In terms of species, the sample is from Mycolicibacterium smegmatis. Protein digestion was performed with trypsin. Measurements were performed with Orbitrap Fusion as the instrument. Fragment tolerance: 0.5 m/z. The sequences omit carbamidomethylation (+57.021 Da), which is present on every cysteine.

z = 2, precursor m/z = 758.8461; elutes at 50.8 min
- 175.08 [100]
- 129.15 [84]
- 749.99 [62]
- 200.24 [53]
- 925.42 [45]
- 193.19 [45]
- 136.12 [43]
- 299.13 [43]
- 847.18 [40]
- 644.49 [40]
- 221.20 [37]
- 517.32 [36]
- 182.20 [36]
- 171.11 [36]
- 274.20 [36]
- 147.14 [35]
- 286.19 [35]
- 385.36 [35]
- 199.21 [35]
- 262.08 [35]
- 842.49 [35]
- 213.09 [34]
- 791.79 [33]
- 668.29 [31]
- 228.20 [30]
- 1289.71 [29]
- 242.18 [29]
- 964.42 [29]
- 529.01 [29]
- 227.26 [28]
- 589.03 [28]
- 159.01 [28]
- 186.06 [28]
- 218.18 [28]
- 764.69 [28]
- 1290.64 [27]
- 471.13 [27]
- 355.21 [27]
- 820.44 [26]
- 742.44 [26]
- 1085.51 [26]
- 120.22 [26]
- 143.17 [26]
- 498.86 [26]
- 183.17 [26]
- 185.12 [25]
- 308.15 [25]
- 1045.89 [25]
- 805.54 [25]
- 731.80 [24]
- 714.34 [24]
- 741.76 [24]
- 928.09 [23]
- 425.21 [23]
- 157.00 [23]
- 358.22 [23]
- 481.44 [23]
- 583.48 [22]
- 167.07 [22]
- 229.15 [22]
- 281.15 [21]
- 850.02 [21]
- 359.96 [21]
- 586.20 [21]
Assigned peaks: y1 = 175.08, prec-H2O++ = 749.99, a2 = 200.24, y8 = 925.42, Y immonium = 136.12, y2 = 262.08, y5 = 668.29, b2 = 228.20, y7-H2O = 820.44, y9 = 1085.51, y3 = 425.21, y1-H2O = 157.00
Likeliest peptide: QVGFCSGIENYSR, probability 99%
Mods: only the fixed ones | Chemical formula: C64H97N19O22S | Protein's organism: Mycolicibacterium smegmatis